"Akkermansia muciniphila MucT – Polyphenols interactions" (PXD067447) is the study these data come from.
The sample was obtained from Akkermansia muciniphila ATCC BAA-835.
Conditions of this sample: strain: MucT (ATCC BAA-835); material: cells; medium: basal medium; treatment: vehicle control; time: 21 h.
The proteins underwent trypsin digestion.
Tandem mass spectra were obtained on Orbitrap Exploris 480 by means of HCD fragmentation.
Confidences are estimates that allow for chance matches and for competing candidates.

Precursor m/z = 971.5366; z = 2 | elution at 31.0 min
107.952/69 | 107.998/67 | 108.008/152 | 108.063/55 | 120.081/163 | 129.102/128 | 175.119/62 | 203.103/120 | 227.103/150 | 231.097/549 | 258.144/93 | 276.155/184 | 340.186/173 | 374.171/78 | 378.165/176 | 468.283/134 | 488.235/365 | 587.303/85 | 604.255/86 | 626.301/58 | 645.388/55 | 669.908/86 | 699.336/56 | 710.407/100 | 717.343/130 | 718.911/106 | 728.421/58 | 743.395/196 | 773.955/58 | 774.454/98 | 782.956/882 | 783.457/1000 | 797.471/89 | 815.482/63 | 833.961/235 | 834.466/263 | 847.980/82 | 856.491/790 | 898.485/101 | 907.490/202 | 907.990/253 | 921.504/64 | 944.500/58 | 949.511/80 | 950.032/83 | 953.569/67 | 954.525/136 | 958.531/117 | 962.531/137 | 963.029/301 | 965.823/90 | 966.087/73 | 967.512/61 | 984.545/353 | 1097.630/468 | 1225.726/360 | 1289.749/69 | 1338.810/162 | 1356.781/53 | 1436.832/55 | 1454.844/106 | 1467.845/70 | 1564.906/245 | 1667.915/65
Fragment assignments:
| m/z | ion |
|---|---|
| 783.457 | y13 2+ iso1 |
| 782.956 | y13 2+ |
| 856.491 | y7 |
| 231.097 | b2 |
| 1097.630 | y9 |
| 488.235 | y4 |
| 1225.726 | y10 |
| 984.545 | y8 |
| 963.029 | precursor-NH3 2+ |
| 834.466 | b14 2+ iso1 |
| 1564.906 | y13 |
| 833.961 | b14 2+ |
| 276.155 | y2 |
| 378.165 | b3 |
| 340.186 | int(PEL) |
| 120.081 | immonium F |
| 1338.810 | y11 |
| 227.103 | int(PE) |
| 962.531 | precursor-H2O 2+ |
| 468.283 | int(PELK) |
| 717.343 | b6 |
| 129.102 | y1-H2O |
| 203.103 | a2 |
| 958.531 | b8 |
| 718.911 | b12-H2O 2+ |
| 1454.844 | b12 |
| 898.485 | b15 2+ |
| 774.454 | y13-H2O 2+ iso1 |
| 258.144 | y2-H2O |
| 604.255 | b5 |
| 669.908 | y11 2+ |
| 587.303 | y5 |
| 847.980 | y14-NH3 2+ |
| 374.171 | int(EFP) |
| 1467.845 | y12 |
| 967.512 | y8-NH3 |
| 773.955 | y13-H2O 2+ |
| 699.336 | b6-H2O |
| 1436.832 | b12-H2O |
Rank 1: TEFPELKIQLRVPDEK
Assignment confidence: 99%
Competing matches: none found
Modifications: none
Calculated monoisotopic mass: 1941.0571 Da
Mass error: +0.8 ppm
Explained intensity: 79%
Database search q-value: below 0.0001
Protein match: ROK family protein (Amuc_0590, B2UPF0)
Organism: Akkermansia muciniphila
Measured neutral mass: 1941.059 Da
Order not fixed by the main ion series: T1-E2, L10-R11, P13-D14